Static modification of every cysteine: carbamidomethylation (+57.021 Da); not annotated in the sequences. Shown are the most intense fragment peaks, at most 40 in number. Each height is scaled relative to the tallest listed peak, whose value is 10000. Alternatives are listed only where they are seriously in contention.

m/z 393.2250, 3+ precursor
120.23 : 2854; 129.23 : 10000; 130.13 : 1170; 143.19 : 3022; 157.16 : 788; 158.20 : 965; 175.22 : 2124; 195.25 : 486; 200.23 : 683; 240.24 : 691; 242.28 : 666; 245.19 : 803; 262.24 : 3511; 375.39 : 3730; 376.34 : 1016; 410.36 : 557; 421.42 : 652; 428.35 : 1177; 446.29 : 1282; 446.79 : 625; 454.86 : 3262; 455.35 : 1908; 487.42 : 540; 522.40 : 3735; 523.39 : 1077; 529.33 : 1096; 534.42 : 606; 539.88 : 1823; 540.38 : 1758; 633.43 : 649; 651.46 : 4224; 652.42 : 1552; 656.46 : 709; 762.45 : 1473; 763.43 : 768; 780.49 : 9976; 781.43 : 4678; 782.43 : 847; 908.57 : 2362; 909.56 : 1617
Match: VGLKEEFLSR
Reliability: 99%
Could also be: nothing close
Modified residues: none
Calculated monoisotopic mass: 1176.6503 Da
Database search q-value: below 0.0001
Organism: Nitrosopumilus maritimus
Observed mass: 1176.653 Da
Residues whose order the peaks leave open: G2-L3
Peak annotations: 175.22 is y(1); 262.24 is y(2); 375.39 is y(3); 522.40 is y(4); 651.46 is y(5); 780.49 is y(6); 908.57 is y(7); 454.86 is y(7)^2+; 539.88 is y(9)^2+; 656.46 is b(6); 158.20 is y(1)-NH3; 245.19 is y(2)-NH3; 633.43 is y(5)-H2O; 762.45 is y(6)-H2O; 129.23 is a(2); 242.28 is a(3); 120.23 is imm F; 376.34 is y(3) isotope; 523.39 is y(4) isotope; 652.42 is y(5) isotope; 781.43 is y(6) isotope; 909.56 is y(7) isotope

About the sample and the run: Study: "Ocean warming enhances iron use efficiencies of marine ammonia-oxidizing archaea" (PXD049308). Sample species: Nitrosopumilus maritimus SCM1. Sample details: strain: SCM1; material: whole cells; medium: trace metal clean medium with 1 mM ammonia. Digestion protease: trypsin. The instrument used was Orbitrap Fusion. Fragment m/z values are accurate only to about 0.5.